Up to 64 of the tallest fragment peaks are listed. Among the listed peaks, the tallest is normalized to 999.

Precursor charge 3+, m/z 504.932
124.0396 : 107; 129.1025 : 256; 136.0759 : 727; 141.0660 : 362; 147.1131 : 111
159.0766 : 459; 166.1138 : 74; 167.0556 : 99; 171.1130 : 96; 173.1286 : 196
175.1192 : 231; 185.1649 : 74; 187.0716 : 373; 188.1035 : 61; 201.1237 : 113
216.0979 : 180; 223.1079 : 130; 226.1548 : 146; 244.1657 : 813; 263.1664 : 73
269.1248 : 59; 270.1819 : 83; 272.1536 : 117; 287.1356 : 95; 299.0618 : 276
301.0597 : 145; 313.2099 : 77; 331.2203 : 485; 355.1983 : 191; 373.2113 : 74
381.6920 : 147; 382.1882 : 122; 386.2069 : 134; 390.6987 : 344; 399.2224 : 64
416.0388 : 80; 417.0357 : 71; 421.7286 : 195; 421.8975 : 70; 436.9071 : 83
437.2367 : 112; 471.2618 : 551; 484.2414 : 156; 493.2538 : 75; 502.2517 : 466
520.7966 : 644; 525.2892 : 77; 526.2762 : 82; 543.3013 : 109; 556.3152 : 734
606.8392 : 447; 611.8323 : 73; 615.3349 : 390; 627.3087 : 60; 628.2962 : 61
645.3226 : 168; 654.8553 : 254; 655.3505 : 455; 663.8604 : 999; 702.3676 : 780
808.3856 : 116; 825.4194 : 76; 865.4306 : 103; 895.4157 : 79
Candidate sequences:
- GENTAVVAVEPDRR, probability 0.99
Mods: none; Protein match: Syndecan-1 (SDC1, P18827); Residues: 217-230; Observed mass: 1511.774 Da
Peaks accounted for: 159.0766 -> a2; 166.1138 -> y2²⁺; 171.1130 -> internal AV; 175.1192 -> y1; 187.0716 -> b2; 188.1035 -> internal NT-CO; 216.0979 -> internal NT; 269.1248 -> internal NTA-H2O; 270.1819 -> internal AVV; 272.1536 -> y4²⁺; 287.1356 -> internal NTA; 313.2099 -> y2-H2O; 331.2203 -> y2; 386.2069 -> y6²⁺; 399.2224 -> internal VAVE; 421.7286 -> y7²⁺; 471.2618 -> y8²⁺; 520.7966 -> y9²⁺; 525.2892 -> y4-H2O; 526.2762 -> y4-NH3; 543.3013 -> y4; 556.3152 -> y10²⁺; 606.8392 -> y11²⁺; 654.8553 -> y12-H2O²⁺; 655.3505 -> y12-NH3²⁺; 663.8604 -> y12²⁺; 825.4194 -> y7-NH3

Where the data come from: The sample under study is from Homo sapiens. Fragmentation type: HCD.